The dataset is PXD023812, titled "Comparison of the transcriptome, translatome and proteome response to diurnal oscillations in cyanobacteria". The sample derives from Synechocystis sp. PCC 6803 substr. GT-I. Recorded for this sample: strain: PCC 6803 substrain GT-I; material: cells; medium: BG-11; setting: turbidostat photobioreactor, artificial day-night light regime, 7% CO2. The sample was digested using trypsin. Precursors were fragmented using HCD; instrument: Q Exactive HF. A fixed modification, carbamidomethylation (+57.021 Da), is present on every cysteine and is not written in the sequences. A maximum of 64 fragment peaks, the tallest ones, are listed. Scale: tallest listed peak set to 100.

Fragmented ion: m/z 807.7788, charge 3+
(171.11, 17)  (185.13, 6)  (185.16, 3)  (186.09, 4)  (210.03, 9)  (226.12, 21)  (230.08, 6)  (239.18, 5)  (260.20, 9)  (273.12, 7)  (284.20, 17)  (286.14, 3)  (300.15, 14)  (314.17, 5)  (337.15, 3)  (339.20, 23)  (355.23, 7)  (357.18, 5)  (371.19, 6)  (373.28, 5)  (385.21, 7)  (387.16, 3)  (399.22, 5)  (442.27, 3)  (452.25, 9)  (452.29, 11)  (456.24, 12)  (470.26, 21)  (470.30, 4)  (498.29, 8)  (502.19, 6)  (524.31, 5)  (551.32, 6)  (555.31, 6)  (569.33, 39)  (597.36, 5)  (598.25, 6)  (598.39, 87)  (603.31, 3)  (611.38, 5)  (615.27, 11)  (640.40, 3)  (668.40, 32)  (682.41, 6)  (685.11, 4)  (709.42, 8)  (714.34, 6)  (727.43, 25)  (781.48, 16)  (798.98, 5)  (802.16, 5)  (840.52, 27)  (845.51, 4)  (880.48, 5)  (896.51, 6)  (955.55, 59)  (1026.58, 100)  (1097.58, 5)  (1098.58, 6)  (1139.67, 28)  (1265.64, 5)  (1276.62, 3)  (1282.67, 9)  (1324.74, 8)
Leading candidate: VALADVVLDNSGQIADLEPQIIK
How sure: confident
Mods: none
Formula: C107H181N27O36
Monoisotopic mass: 2420.3163 Da
Mass error: -0.7 ppm
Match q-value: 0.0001
From protein: Dephospho-CoA kinase (coaE, Q55515)
Location: 174-196
Protein's organism: Synechocystis sp.
Observed mass: 2420.315 Da
Order taken from the database: V1-A2, N10-S11, G12-Q13, P19-Q20, I22-K23
Peak assignments: 1026.58 -> y_9, 598.39 -> y_5, 955.55 -> y_8, 569.33 -> b_6, 668.40 -> b_7, 1139.67 -> y_10, 840.52 -> y_7, 727.43 -> y_6, 339.20 -> internal-PQI, 226.12 -> internal-PQ, 470.26 -> b_5, 171.11 -> b_2, 284.20 -> b_3, 781.48 -> b_8, 300.15 -> internal-LAD, 452.29 -> internal-PQII, 260.20 -> y_2, 452.25 -> b_5-18, 1282.67 -> b_13, 709.42 -> y_6-18, 1324.74 -> y_12, 385.21 -> internal-ADVV, 355.23 -> b_4, 273.12 -> internal-SGQ, 896.51 -> b_9, 551.32 -> b_6-18, 1098.58 -> b_11 13C, 230.08 -> internal-DN, 185.13 -> internal-AL, 371.19 -> internal-ALAD, 399.22 -> internal-LADV, 1265.64 -> b_13-17, 1097.58 -> b_11, 373.28 -> y_3, 314.17 -> internal-DVV, 186.09 -> internal-GQ, 640.40 -> a_7, 442.27 -> a_5, 387.16 -> internal-NSGQ, 286.14 -> internal-ADV